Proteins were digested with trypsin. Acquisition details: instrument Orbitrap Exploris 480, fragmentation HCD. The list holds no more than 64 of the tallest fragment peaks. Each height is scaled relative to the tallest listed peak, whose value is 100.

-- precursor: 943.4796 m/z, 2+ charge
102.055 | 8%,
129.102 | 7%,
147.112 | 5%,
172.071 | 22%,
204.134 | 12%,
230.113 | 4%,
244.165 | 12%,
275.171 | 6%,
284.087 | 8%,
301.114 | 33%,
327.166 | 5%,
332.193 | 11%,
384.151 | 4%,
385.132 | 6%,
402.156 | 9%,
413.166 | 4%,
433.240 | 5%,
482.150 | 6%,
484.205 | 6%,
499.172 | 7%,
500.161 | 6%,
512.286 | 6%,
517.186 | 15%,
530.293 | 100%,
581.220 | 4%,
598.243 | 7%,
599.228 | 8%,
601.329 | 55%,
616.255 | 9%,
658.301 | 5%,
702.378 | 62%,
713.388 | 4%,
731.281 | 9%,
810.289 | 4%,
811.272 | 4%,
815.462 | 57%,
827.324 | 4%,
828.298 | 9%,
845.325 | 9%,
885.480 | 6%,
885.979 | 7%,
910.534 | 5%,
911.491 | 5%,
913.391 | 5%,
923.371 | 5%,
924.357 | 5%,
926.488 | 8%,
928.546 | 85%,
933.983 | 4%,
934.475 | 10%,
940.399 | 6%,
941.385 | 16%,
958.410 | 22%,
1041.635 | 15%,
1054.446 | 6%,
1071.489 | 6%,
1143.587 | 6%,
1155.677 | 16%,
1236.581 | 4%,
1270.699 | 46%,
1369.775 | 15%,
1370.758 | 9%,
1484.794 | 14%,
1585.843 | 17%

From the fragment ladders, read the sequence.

The precursor, m/z 943.4796 with charge state 2+, has neutral mass 1884.945 Da.

The y ions, taken from the C-terminus, build up from water plus a proton (19.018):
y1 147.112: +128.094 = K
y2 204.134: +57.022 = G
y3 275.171: +71.037 = A
y4 332.193: +57.022 = G
y5 433.240: +101.047 = T
y6 530.293: +97.053 = P
y7 601.329: +71.036 = A
y8 702.378: +101.049 = T
y9 815.462: +113.084 = L/I
y10 928.546: +113.084 = L/I
y11 1041.635: +113.089 = L/I
y12 1155.677: +114.042 = N
y13 1270.699: +115.022 = D
y14 1369.775: +99.076 = V
y15 1484.794: +115.019 = D
y16 1585.843: +101.049 = T
Between the last y ion and the whole peptide (MH+): 300.11 = a gap that fits H + Y, or N + W (order open)

Starting from a proton (1.007), the b series reads from the N-terminus:
b2 172.071: +171.064 = a gap that fits G + N (order open)
b3 301.114: +129.043 = E
b5 517.186: +216.072 = a gap that fits D + T, or E + S (order open)
b6 616.255: +99.069 = V
b7 731.281: +115.026 = D
b8 845.325: +114.044 = N
b9 958.410: +113.085 = L/I
b10 1071.489: +113.079 = L/I

The steps fix [171.064]ETDVDNLLLTAPTGAGK, where a mass stands for residues that they leave open. Each L may be isoleucine.

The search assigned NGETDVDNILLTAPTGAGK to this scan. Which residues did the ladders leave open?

NG weighs 171.064, for the gap of 171.064.
Whole peptide: calculated 1884.943 Da, measured 1884.945.

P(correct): 99%
Interpreted peaks: Imm-E (102.055), y1-18 (129.102), y1 (147.112), b2 (172.071), y2 (204.134), internal TGA (230.113), y3 (275.171), b3-17 (284.087), b3 (301.114), internal APTG (327.166), y4 (332.193), b4-18 (384.151), b4-17 (385.132), y5 (433.240), b5-17 (500.161), y6-18 (512.286), b5 (517.186), y6 (530.293), b6-18 (598.243), b6-17 (599.228), y7 (601.329), b6 (616.255), y8 (702.378), b7 (731.281), y9 (815.462), b8-17 (828.298), b8 (845.325), y10-18 (910.534), y10 (928.546), prec-18(2+) (934.475), b9-18 (940.399), b9-17 (941.385), b9 (958.410), y11 (1041.635), b10 (1071.489), y12 (1155.677), y13 (1270.699), y14 (1369.775), y15 (1484.794), y16 (1585.843)